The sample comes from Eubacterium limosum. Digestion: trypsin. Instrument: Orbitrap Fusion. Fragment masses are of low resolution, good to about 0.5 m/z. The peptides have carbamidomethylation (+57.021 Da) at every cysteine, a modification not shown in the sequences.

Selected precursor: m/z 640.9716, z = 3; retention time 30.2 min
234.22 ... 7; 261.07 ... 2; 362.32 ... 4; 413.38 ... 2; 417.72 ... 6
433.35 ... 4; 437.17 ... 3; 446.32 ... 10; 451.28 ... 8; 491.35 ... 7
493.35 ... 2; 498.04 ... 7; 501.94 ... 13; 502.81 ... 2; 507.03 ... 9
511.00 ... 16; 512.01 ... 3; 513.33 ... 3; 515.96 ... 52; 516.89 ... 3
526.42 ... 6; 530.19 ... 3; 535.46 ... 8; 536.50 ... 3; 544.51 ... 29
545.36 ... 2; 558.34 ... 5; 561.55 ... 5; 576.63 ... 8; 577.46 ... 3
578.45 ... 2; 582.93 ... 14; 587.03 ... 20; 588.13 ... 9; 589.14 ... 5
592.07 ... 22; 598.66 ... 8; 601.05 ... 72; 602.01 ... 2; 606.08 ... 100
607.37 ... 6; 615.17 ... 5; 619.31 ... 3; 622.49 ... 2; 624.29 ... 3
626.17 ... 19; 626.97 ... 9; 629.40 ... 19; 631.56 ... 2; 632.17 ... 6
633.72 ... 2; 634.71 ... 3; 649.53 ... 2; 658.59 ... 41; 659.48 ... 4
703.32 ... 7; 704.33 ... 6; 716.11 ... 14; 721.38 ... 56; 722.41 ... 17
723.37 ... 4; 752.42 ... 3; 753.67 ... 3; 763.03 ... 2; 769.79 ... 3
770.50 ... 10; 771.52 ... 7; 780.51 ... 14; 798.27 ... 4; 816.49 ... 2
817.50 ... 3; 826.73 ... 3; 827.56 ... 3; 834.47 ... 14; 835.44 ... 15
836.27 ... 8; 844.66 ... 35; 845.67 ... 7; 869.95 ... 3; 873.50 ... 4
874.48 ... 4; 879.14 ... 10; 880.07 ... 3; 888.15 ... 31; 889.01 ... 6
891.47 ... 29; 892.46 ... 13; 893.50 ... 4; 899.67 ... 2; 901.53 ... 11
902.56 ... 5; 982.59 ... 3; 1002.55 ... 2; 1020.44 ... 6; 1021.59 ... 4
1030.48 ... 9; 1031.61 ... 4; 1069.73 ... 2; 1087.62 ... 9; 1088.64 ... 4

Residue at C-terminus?
K, lysine.

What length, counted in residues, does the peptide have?
A total of 17 residues.

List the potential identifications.
IHFLSTAMEGLDDEQSK (0.99)

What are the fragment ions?
m/z 601.05: b11^2
m/z 721.38: y6
m/z 515.96: b9^2
m/z 658.59: b12^2
m/z 844.66: b15^2
m/z 888.15: b16^2
m/z 891.47: y8
m/z 544.51: b10^2
m/z 592.07: b11-18^2
m/z 722.41: y6 M+1
m/z 511.00: y9^2
m/z 835.44: b15-18^2
m/z 716.11: b13^2
m/z 780.51: b14^2
m/z 834.47: y7
m/z 501.94: y9-18^2
m/z 892.46: y8 M+1
m/z 901.53: b8
m/z 446.32: y8^2
m/z 879.14: b16-18^2
m/z 770.50: b7
m/z 1087.62: b10
m/z 507.03: b9-18^2
m/z 1030.48: b9
m/z 451.28: b8^2
m/z 234.22: y2
m/z 703.32: y6-18
m/z 491.35: y4
m/z 1020.44: y9
m/z 902.56: b8 M+1
m/z 1088.64: b10 M+1
m/z 1021.59: y9 M+1
m/z 1031.61: b9 M+1
m/z 362.32: y3
m/z 752.42: b7-18
m/z 493.35: b4-18